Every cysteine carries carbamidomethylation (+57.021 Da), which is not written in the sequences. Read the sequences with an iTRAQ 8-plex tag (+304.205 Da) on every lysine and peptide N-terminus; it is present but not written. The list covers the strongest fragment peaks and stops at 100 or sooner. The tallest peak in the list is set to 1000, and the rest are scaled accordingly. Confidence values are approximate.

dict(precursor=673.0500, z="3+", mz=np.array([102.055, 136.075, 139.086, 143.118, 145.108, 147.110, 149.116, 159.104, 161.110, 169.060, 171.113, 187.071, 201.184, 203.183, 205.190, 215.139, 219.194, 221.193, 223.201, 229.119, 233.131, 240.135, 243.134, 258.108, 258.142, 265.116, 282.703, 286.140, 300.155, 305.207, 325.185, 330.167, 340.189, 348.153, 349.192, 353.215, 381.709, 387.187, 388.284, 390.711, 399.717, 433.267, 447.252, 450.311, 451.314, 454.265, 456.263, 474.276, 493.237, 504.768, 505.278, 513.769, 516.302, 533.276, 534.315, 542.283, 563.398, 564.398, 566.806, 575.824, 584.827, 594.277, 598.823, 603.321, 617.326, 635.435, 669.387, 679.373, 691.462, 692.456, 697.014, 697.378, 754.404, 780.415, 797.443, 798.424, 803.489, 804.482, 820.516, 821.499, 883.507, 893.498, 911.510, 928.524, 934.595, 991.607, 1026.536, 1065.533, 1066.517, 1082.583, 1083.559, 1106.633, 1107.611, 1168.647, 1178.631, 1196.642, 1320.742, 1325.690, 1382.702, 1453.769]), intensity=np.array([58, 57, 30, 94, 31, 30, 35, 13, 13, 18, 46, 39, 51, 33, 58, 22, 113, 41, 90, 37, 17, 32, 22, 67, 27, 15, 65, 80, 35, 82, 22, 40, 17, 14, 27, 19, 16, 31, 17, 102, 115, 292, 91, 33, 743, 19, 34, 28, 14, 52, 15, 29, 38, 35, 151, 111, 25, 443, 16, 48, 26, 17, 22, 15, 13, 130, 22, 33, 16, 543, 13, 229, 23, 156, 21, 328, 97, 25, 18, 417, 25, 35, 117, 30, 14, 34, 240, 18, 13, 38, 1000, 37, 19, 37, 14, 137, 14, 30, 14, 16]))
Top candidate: QTYTLDGIEGALK
Probability correct: 99%
Other candidates: none in contention
PTMs: only the fixed ones | Chemical formula: C76[13C]14H149N21[15N]2O28 | Theoretical neutral mass: 2016.1353 Da | Bonds covered: 12 of 12 | Neutral mass: 2016.128 Da | Order taken from the database: none
Peak assignments:
b_7 1083.559
y_1 451.314
y_4 692.456
y_2 564.398
y_5 821.499
b_4 798.424
b_1 433.267
b_6 1026.536
b_3 697.378
b_4-H2O 780.415
b_2 534.315
b_8 1196.642
y_3 635.435
b_5 911.510
y_5-H2O 803.489
int(GI-CO) 143.118
int(LDG) 286.140
int(EGA) 258.108
y_2^2 282.703
E immonium 102.055
Y immonium 136.075
int(GI) 171.113
int(EG) 187.071
b_2-H2O 516.302
a_8 1168.647
int(LD) 229.119
y_8 1106.633
b_5-H2O 893.498
int(GIE) 300.155
y_7 991.607
b_3-H2O 679.373
int(TLDG) 387.187
b_9 1325.690
int(IE) 243.134
a_3 669.387
int(TL) 215.139
int(EG-H2O) 169.060
b_7-H2O 1065.533
int(TY) 265.116
b_10 1382.702
b_8-H2O 1178.631
b_7-NH3 1066.517

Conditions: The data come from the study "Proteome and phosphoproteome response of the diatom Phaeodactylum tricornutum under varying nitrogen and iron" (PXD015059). The sample was taken from Phaeodactylum tricornutum. Recorded for this sample: material: cells. Digest: trypsin. Which instrument? LTQ Orbitrap Velos.